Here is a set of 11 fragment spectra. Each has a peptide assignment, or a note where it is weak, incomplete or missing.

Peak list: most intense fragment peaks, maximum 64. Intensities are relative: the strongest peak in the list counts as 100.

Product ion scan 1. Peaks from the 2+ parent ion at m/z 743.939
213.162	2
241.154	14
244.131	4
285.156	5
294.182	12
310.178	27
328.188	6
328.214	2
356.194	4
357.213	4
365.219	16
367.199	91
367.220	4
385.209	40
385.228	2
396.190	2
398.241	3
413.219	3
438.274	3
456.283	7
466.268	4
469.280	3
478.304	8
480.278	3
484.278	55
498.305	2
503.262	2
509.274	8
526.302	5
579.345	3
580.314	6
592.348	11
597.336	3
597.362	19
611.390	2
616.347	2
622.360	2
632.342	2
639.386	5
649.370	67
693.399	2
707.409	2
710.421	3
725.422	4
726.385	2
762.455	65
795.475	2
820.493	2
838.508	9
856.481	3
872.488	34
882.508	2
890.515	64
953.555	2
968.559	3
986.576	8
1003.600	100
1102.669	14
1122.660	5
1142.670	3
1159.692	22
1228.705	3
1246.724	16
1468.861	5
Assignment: (+27.99)-VISGVLQLGNIAFK (probable, 90%)
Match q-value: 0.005
Protein match: Myosin-9 (Myh9, Q8VDD5)
Residues the ladder does not order: V1-I2, F13-K14
Peaks accounted for:
ion	m/z
y9	1003.600
b4-H2O	367.199
y6	649.370
y7	762.455
y8	890.515
b5	484.278
b4	385.209
b3-H2O	310.178
y11	1159.692
b6	597.362
y3	365.219
y12	1246.724
b2	241.154
y10	1102.669
y2	294.182
y5	592.348
b8	838.508
y9-NH3	986.576
y4	478.304
a5	456.283
b3	328.188
b11	1122.660
int LGN	285.156
b7	725.422
int GNIA	356.194
a4	357.213
b5-H2O	466.268
int SGV	244.131
y12-H2O	1228.705
int GVLQ	398.241
y11-NH3	1142.670
b6-H2O	579.345
int QLGN	413.219
b7-H2O	707.409
b8-H2O	820.493
y6-NH3	632.342
a2	213.162

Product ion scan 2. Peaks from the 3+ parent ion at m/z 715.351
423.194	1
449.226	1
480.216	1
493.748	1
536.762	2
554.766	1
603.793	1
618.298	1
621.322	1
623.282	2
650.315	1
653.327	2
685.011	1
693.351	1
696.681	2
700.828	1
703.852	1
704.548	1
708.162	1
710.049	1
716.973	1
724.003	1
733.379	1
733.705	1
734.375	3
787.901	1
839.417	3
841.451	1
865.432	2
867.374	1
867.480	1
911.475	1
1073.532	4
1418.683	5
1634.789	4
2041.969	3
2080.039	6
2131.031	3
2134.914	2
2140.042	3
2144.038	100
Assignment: RHEM(+15.99)PPH(+57.02)IYAITDTAYR (unlikely, 35%) / none of these (likely, 65%)
Peaks accounted for:
ion	m/z
prec	2144.038
b11	1418.683
b13	1634.789
y9	1073.532
y7	839.417
y13(2+)	787.901

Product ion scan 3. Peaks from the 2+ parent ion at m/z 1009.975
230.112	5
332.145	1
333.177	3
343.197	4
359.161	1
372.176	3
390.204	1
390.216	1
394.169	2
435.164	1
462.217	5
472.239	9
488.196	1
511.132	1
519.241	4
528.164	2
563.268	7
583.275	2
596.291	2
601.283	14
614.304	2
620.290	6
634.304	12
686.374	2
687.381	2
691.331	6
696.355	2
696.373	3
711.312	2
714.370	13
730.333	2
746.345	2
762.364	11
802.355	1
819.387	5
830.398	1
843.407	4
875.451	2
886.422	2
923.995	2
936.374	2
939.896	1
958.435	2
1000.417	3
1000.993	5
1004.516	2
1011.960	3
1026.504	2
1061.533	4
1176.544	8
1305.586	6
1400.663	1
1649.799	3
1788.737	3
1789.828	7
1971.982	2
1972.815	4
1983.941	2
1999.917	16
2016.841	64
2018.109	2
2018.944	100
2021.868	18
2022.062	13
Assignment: TQLEELEDE(+57.02)LQATEDAK (possible, 50%) / TQLEELEDELQATE(+57.02)DAK (unlikely, 15%) / none of these (unlikely, 35%)
The doubt is over which residue is modified.
Peaks accounted for for the first candidate:
ion	m/z
prec	2018.944
b5	601.283
b6	714.370
y6	634.304
y7	762.364
b4	472.239
y10	1176.544
y5	563.268
y15	1789.828
y11	1305.586
b2	230.112
y4	462.217
b7	843.407
b3	343.197
int LEE	372.176
y3	333.177
b5-H2O	583.275
a6	686.374
b8	958.435
y8	875.451
y15-H2O(2+)	886.422
b6-H2O	696.355
y12-H2O	1400.663

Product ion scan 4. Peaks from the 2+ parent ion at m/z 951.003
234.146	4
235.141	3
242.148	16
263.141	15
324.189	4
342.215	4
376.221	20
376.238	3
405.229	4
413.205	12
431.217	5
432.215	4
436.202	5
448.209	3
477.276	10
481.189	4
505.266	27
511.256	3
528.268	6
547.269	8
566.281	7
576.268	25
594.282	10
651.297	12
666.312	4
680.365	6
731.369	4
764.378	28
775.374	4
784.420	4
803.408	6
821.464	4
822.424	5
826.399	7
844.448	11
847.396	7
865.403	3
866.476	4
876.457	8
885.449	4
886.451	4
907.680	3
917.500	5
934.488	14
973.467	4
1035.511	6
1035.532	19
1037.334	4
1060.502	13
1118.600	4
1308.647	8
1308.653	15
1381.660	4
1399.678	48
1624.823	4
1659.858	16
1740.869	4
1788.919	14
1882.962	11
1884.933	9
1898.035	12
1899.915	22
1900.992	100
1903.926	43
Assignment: LQVELD(-18.01)SVTGLLSQSDSK (unlikely, 20%) / LQVE(-18.01)LDSVTGLLSQSDSK (unlikely, 15%) / LQVELDS(-18.01)VTGLLSQSDSK (unlikely, 5%) / none of these (possible, 60%)
The doubt is over which residue is modified.
Peaks accounted for for the first candidate:
ion	m/z
prec	1900.992
y7	764.378
y10	1035.532
b2	242.148
y16	1659.858
y9	934.488
y6	651.297
b6	680.365
y4	436.202
b8	866.476
b3-NH3	324.189
y2	234.146
y17-H2O(2+)	885.449

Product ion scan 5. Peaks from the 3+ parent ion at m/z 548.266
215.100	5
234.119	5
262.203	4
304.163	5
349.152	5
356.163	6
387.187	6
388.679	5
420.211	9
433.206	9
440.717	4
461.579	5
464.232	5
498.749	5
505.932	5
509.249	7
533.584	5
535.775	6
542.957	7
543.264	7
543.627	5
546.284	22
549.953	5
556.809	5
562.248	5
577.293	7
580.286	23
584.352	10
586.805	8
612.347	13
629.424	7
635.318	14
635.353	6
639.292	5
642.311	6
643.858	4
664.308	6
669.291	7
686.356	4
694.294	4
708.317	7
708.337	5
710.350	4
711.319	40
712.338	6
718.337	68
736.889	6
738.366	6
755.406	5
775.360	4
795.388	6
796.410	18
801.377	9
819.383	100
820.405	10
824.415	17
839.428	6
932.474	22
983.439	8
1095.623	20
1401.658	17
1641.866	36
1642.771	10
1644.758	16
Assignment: NKHEAMITD(+57.02)LEER (likely, 75%) / none of these (unlikely, 25%)
Peaks accounted for:
ion	m/z
y6	819.383
y5	718.337
b6	711.319
b5	580.286
y4	546.284
y7	932.474
b7	824.415
y3	433.206
y6-H2O	801.377
b4	509.249
int ITD(+57.02)	387.187
b6(2+)	356.163
y2	304.163
b6-NH3	694.294

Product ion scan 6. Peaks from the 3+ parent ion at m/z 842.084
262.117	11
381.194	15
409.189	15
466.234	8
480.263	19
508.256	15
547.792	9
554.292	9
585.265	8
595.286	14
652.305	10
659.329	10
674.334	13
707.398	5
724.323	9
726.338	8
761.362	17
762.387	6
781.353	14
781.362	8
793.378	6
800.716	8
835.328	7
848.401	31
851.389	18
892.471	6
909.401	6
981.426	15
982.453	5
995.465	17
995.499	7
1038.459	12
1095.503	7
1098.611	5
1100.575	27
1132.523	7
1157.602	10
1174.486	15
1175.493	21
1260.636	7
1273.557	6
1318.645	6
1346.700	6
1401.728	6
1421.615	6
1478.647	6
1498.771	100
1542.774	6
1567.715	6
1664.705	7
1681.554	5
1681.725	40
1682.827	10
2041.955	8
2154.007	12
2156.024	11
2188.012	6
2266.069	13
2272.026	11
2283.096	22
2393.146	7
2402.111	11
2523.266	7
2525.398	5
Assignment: LQQLFNHTMFILEQE(+57.02)EYQR (unlikely, 25%) / LQQLFNHTMFILEQEE(+57.02)YQR (unlikely, 10%) / none of these (likely, 65%)
The doubt is over which residue is modified.
Peaks accounted for for the first candidate:
ion	m/z
y17	2283.096
y5	781.353
y4	595.286
y17-NH3	2266.069
y7	1038.459
y15	2041.955
y3	466.234
b10	1260.636
y18-H2O	2393.146
y6	909.401

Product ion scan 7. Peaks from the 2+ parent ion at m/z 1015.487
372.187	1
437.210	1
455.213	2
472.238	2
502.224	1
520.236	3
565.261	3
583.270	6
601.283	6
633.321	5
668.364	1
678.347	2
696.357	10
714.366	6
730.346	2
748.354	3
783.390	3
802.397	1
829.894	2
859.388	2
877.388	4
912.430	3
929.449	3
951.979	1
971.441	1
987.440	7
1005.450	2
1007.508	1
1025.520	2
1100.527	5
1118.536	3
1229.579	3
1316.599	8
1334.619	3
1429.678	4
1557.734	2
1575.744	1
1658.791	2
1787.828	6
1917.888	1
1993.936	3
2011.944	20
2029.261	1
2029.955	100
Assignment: ELETQISE(-18.01)LQEDLESER (possible, 40%) / ELET(-18.01)QISELQEDLESER (unlikely, 25%) / ELETQIS(-18.01)ELQEDLESER (unlikely, 15%) / none of these (unlikely, 20%)
The doubt is over which residue is modified.
Protein match: Myosin-9 (Myh9, Q8VDD5)
Peaks accounted for for the first candidate:
ion	m/z
prec	2029.955
b6-H2O	696.357
y11	1316.599
y8-H2O	987.440
y15	1787.828
b6	714.366
b5	601.283
b5-H2O	583.270
y5	633.321
y9-H2O	1100.527
y7	877.388
y12	1429.678
y4	520.236
b7-H2O	783.390
y6	748.354
y9	1118.536
y10	1229.579
b8	912.430
y6-H2O	730.346
b9	1025.520
y14	1658.791
y14(2+)	829.894
y7-H2O	859.388
y8	1005.450
y13	1557.734
int LETQ	472.238
b4-H2O	455.213
b9-H2O	1007.508
y4-H2O	502.224

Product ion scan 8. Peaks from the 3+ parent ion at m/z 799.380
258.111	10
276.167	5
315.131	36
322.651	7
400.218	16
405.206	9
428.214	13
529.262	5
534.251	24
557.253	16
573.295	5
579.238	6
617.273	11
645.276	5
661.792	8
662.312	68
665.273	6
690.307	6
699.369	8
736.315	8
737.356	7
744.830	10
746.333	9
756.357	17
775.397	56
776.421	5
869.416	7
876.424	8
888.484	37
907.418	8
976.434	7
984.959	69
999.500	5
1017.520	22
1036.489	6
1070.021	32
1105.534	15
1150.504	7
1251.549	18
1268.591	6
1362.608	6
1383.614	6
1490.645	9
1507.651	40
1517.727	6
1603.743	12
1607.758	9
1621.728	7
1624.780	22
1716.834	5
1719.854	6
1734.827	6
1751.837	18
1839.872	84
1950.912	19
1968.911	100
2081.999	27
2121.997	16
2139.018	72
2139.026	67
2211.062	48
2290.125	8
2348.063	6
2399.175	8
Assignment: DAAGLESQLQDTQELLQEETR and a sodium ion in place of a proton (+21.982 Da), position not fixed by the fragments (probable, 90%)
Protein match: Myosin-10 (Myh10, Q61879)
Peaks accounted for:
ion	m/z
y16	1968.911
y15	1839.872
y18	2139.018
y16(2+)	984.959
y5	662.312
y6	775.397
y7	888.484
b4	315.131
y18(2+)	1070.021
y17	2081.999
y4	534.251
y13	1624.780
y8	1017.520
y16-H2O	1950.912
b12	1251.549
y12(2+)	756.357
y18-NH3	2121.997
a5	400.218
b6	557.253
y19(2+)	1105.534
b5	428.214
b15-H2O	1603.743
b3	258.111
y3	405.206
b14-H2O	1490.645
y13-NH3	1607.758
y5-H2O(2+)	322.651
b11	1150.504
y19(3+)	737.356
y16-NH3(2+)	976.434
b15	1621.728
b16	1734.827
a6	529.262
y2	276.167
y5-NH3	645.276
y9(2+)	573.295
y8-H2O	999.500

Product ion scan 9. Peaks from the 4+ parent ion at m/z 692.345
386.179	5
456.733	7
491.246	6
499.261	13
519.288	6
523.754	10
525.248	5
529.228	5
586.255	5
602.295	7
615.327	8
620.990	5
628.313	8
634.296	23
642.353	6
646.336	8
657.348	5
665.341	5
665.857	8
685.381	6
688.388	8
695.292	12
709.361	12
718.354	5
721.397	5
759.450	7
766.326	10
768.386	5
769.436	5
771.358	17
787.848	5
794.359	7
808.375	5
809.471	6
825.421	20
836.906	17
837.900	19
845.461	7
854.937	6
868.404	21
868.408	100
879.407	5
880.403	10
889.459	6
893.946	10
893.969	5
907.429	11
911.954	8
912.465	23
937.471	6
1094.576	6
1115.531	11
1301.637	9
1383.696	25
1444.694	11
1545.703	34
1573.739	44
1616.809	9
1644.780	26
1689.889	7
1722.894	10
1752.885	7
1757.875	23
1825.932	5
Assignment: M(+15.99)EIVD(-18.01)HALHALTDEVIIPHSGWER (possible, 50%) / M(+15.99)E(-18.01)IVDHALHALTDEVIIPHSGWER (unlikely, 35%) / none of these (unlikely, 15%)
The doubt is over which residue is modified.
Peaks accounted for for the first candidate:
ion	m/z
b14	1573.739
prec(2+)	1383.696
y5	634.296
y7	868.404
y6	771.358
b15(2+)	836.906
b13	1444.694
b10	1115.531
b8	907.429
y15	1722.894
y23-NH3(2+)	1301.637
b7	794.359
y8(2+)	491.246
y9	1094.576
b12(2+)	665.341
b14(3+)	525.248
b5	586.255
y6(2+)	386.179

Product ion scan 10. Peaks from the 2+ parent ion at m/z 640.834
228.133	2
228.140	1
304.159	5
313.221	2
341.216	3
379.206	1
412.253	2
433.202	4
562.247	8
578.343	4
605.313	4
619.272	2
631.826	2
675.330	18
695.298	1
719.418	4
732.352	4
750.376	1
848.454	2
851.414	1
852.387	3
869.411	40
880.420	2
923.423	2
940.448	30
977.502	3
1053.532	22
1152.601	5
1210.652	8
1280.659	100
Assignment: AGVLAH(+57.02)LEEER (likely, 75%) / none of these (unlikely, 25%)
Peaks accounted for:
ion	m/z
prec	1280.659
y6	869.411
y7	940.448
y8	1053.532
y5	675.330
y4	562.247
y2	304.159
y9	1152.601
b7	719.418
y10(2+)	605.313
y3	433.202
b9	977.502
y6-NH3	852.387
b4	341.216
prec-H2O(2+)	631.826
b8	848.454
y7-NH3	923.423
b3	228.133
b5	412.253
a4	313.221
int LAH(+57.02)	379.206

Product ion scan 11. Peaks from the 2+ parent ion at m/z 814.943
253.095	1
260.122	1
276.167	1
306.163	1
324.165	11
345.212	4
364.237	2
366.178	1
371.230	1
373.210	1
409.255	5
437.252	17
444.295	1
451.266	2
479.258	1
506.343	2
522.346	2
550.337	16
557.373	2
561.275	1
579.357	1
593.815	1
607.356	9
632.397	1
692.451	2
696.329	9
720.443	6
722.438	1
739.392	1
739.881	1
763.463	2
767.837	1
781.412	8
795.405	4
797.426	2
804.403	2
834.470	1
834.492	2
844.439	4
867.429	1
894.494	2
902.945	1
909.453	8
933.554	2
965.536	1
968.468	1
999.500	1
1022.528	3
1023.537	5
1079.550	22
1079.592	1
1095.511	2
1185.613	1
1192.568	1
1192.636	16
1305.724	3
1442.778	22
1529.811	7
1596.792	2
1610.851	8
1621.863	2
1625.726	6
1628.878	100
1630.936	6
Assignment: VSHLLGINVTD(+57.02)FTR (likely, 70%) / none of these (unlikely, 30%)
Peaks accounted for:
ion	m/z
prec	1628.878
y9	1079.550
y12	1442.778
b4	437.252
b5	550.337
y10	1192.636
b3	324.165
b6	607.356
y5	696.329
y7	909.453
y13	1529.811
b7	720.443
a4	409.255
y6	795.405
y8	1022.528
y11	1305.724
b9	933.554
b8	834.492
int SHLL	451.266
a7	692.451
int HLL	364.237
y2	276.167

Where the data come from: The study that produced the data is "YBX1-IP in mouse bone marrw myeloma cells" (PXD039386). The sample analysed here came from Mus musculus. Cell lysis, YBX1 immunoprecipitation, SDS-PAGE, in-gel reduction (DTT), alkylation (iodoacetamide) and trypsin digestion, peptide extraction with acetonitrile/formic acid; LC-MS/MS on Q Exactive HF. The sample: material: bone marrow myeloma cells; treatment: immunoprecipitation with anti-YBX1 antibody; extract: YBX1 immunoprecipitate, in-gel trypsin digest. For digestion, trypsin was used. The instrument in this experiment was Q Exactive HF; ions were fragmented by CID.